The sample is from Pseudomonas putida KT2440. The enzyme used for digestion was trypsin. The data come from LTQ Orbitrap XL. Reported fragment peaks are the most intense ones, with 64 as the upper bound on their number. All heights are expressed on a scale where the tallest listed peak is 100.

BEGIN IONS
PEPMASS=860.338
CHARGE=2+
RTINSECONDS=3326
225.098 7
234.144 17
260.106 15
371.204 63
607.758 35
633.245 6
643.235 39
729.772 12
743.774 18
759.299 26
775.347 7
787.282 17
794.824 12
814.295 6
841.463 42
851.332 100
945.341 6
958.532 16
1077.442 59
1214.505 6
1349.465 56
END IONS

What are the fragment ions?
  234.144 y2 +SK
  371.204 y3 +H
  775.347 y7
  1077.442 y10 +GNM
  1214.505 y11 +H
  607.758 y11^2
  759.299 y14^2 +GMD
  794.824 y15^2 +A
  260.106 b3 +MAG
  643.235 b6 +MDH
  814.295 b8 +GN
  945.341 b9 +M
  1349.465 b13
  743.774 b14^2 +H
  787.282 b15^2 +S
  851.332 precursor-H2O^2
  225.098 internal HS

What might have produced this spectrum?
#1 MAGMDHGNMTGMDHSK | very high, 99%

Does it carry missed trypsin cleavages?
No, none.

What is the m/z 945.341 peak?
m/z 945.341 is b9: the first 9 residues (MAGMDHGNM), charge 1+.